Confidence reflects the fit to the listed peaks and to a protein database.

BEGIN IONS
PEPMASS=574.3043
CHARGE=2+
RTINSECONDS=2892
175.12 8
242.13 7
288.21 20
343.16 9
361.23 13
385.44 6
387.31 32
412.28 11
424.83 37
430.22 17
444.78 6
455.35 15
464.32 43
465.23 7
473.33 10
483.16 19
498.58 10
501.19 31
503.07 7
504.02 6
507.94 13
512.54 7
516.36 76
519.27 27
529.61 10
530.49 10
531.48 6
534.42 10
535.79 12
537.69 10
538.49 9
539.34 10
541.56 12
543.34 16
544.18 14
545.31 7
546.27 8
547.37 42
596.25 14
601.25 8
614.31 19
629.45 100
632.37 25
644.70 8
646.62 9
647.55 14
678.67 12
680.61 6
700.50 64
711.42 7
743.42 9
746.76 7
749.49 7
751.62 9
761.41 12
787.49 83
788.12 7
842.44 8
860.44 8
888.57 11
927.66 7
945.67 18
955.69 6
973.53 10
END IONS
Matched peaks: 288.21 y(2)+, 387.31 y(3)+, 516.36 y(4)+, 629.45 y(5)+, 700.50 y(6)+, 787.49 y(7)+, 888.57 y(8)+, 444.78 y(8)++, 945.67 y(9)+, 473.33 y(9)++, 361.23 b(4)+, 519.27 b(6)+, 632.37 b(7)+, 761.41 b(8)+, 860.44 b(9)+, 973.53 b(10)+, 927.66 y(9)-H2O+, 242.13 b(3)-H2O+, 343.16 b(4)-H2O+, 430.22 b(5)-H2O+, 501.19 b(6)-H2O+, 614.31 b(7)-H2O+, 743.42 b(8)-H2O+, 842.44 b(9)-H2O+
Possible sequences: {"N[+0.9840]SGTSALEVLR": "secure, 99%"}
Modified residues: deamidation on N1; Molecular formula: C47H82N14O19; Precursor error: +5.2 ppm; Cleavages seen: 9 of 10; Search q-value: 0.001; Measured neutral mass: 1146.594 Da; Stretches of unproven order: N1-S2

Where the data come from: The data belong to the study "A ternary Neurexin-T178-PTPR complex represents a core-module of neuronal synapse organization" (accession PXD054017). The study covers Mus musculus and Rattus norvegicus. Experimental condition: material: brain membrane fraction; treatment: affinity purification with anti-CAC1E; method: Orbitrap Elite, CID top10. Protease: trypsin. Method used for fragmentation: CID. MS2 resolution: low (0.5 m/z tolerance).